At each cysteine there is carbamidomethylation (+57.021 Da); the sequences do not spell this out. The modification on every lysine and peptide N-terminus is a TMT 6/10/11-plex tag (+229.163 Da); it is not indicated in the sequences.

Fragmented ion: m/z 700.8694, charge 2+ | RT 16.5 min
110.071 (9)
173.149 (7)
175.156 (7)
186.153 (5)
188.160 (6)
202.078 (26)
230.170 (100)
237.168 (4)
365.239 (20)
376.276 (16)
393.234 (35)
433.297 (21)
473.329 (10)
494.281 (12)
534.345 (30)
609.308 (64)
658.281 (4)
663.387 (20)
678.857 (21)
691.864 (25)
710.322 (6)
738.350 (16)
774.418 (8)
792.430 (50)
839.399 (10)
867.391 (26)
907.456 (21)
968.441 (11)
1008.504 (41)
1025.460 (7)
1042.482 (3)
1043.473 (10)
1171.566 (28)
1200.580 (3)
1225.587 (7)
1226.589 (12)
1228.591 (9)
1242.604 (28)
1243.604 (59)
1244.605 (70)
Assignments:
cleaved tag 230.17
a1+ 365.24
y1+ 376.28
b1+ 393.23
y2+ 433.30
b2+ 494.28
y3+ 534.35
b3+ 609.31
y4+ 663.39
precursor-H2O++ 691.86
b4+ 738.35
y5-H2O+ 774.42
y5+ 792.43
a5+ 839.40
b5+ 867.39
y6+ 907.46
b6+ 968.44
y7+ 1008.50
b7+ 1025.46
Sequence: YTDEETGK (almost certain, 99%)
Mods: only the fixed ones; Chemical formula: C55[13C]8H99N11[15N]2O22; Monoisotopic mass: 1399.7237 Da; Error: +0.4 ppm; Backbone bonds with an ion: 7 of 7; Precursor neutral mass: 1399.724 Da

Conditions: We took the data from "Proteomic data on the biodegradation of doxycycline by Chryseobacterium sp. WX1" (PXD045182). Sample origin: Chryseobacterium sp. P567. Conditions of this sample: strain: WX1; material: cells; time: 24 h; medium: doxycycline degradation medium. Digested with trypsin. Spectra from Orbitrap Exploris 480, fragmentation method HCD.